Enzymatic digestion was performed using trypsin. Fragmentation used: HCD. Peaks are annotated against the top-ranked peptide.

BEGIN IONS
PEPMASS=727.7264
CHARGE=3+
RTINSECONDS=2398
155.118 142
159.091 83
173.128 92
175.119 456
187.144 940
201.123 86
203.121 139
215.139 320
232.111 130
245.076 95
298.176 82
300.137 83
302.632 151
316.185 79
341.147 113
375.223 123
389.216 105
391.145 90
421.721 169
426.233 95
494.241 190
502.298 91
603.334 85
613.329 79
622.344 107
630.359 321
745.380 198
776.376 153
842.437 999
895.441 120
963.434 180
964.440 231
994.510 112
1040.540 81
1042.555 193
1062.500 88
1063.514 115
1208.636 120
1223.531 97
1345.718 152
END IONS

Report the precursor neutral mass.
Taking the proton mass 1.00728 off the m/z and then multiplying by 3 gives 2180.157 Da.

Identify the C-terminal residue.
R = arginine.

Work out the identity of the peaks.
  173.128 int. SL-28
  175.119 y1
  187.144 a2
  201.123 int. SL
  215.139 b2
  298.176 b3-18
  316.185 b3
  341.147 int. PDQ
  389.216 y3
  421.721 y7^2+
  502.298 y4
  613.329 y5-17
  630.359 y5
  745.380 y6
  842.437 y7
  1040.540 b10
  1042.555 y9
  1208.636 b12-18
  1345.718 y12

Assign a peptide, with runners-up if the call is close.
TLTLNGHVGFVSLPDQIVDR [confident, 99%]
Probably mixed in: TGPAVLTIESADEYEDIVEK, charge 3, m/z 727.03; its peaks: y3 375.223, b5 426.233, y5 603.334, y7 895.441